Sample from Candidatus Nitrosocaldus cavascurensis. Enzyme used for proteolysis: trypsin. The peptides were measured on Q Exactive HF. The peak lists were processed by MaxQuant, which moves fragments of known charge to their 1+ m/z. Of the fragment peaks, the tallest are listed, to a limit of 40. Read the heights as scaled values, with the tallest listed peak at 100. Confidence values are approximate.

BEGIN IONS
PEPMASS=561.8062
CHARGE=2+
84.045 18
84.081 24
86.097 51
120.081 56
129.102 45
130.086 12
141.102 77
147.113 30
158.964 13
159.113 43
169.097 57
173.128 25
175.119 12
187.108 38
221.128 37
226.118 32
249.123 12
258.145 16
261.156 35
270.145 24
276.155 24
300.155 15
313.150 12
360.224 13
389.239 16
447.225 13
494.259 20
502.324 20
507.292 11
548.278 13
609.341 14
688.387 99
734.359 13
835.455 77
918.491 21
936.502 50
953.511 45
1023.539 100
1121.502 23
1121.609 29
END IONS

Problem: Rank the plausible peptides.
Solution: VSTFGELIEK [near certain]

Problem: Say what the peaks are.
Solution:
84.045	Imm-E-H2O
84.081	Imm-K-NH3
86.097	Imm-L/I
120.081	Imm-F
129.102	y1-H2O
130.086	y1-NH3
147.113	y1
159.113	a2
169.097	b2-H2O
187.108	b2
221.128	TF-CO internal
249.123	TF internal
258.145	y2-H2O
270.145	b3-H2O
276.155	y2
300.155	GEL internal
389.239	y3
447.225	FGEL internal
502.324	y4
688.387	y6
835.455	y7
918.491	y8-H2O
936.502	y8
1023.539	y9